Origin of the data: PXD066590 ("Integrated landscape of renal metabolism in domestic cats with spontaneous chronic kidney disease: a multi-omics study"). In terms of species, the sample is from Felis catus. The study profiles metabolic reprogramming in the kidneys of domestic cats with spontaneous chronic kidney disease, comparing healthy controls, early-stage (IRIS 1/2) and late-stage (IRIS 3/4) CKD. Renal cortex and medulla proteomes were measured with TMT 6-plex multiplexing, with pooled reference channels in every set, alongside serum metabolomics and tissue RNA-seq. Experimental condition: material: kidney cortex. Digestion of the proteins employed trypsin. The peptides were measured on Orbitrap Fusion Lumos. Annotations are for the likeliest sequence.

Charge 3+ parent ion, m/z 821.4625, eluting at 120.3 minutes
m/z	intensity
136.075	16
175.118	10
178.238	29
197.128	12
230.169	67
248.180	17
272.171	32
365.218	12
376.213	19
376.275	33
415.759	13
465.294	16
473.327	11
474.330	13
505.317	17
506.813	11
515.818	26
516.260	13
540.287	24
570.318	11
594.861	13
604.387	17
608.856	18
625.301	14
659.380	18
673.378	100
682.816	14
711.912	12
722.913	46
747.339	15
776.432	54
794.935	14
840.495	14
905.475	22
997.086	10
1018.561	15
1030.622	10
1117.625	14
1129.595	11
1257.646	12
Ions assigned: {"y(1)+ +K[+229.1629]": 376.275, "y(2)+ +E": 505.317, "y(3)+ +V": 604.387, "y(5)+ +GD": 776.432, "y(6)+ +E": 905.475, "y(7)+ +L": 1018.561, "y(8)+ +V": 1117.625, "b(3)++ +[+229.1629]-NK[+229.1629]E": 415.759, "b(4)++ +V": 465.294, "b(5)+ +T": 1030.622, "b(5)++": 515.818, "b(6)++ +W": 608.856, "b(7)++ +E": 673.378, "b(8)++ +V": 722.913, "b(5)-H2O++": 506.813, "cleaved tag": 230.169}
Leading candidate: [+229.1629]-NK[+229.1629]EVTWEVLEGDVEK[+229.1629]
Confidence: 99%
Mods: a TMT 6/10/11-plex tag on the N-terminus, a TMT 6/10/11-plex tag on K2 and a TMT 6/10/11-plex tag on K15 | Chemical formula: C102[13C]12H183N22[15N]3O34 | Precursor error: -0.7 ppm | Share of listed intensity explained: 57% | Bonds covered: 11 of 14 | Species: Felis catus | Stretches of unproven order: N1-E3, G11-D12